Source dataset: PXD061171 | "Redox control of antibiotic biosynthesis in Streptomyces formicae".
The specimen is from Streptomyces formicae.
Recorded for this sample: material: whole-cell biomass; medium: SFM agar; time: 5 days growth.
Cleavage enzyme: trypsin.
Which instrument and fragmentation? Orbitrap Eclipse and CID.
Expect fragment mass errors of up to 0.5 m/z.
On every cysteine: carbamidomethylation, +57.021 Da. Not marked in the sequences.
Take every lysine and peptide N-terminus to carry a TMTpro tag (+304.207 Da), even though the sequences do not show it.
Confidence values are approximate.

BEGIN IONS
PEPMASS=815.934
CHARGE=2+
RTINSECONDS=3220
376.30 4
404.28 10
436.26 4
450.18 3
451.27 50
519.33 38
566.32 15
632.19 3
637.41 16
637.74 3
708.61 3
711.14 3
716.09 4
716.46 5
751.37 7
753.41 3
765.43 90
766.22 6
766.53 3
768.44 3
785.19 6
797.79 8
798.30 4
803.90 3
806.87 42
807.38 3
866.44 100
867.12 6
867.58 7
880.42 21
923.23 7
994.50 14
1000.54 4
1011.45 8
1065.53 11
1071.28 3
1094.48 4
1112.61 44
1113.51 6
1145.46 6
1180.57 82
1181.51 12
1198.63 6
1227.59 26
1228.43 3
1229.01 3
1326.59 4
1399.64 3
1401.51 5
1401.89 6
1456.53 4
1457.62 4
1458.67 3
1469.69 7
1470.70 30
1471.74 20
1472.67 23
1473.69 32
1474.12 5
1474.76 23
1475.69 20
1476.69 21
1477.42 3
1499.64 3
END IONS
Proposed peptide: VDTMDGAADK (confident, 99%)
Chemical formula: C56[13C]14H117N13[15N]4O24S
Calculated monoisotopic mass: 1629.8529 Da
Share of listed intensity explained: 65%
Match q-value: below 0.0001
Protein: Succinate--CoA ligase [ADP-forming] subunit beta (sucC, A0A291QEH8)
Location: 375-384
Species: Streptomyces formicae
Observed mass: 1629.853 Da
Order not fixed by the main ion series: G6-A7
Ions assigned: 376.30 (a1), 404.28 (b1), 451.27 (y1), 519.33 (b2), 566.32 (y2), 637.41 (y3), 751.37 (b4), 765.43 (y5), 806.87 (p-H2O++), 866.44 (b5), 880.42 (y6), 994.50 (b7), 1011.45 (y7), 1065.53 (b8), 1094.48 (y8-H2O), 1112.61 (y8), 1113.51 (y8 iso1), 1180.57 (b9), 1181.51 (b9 iso1), 1227.59 (y9), 1228.43 (y9 iso1)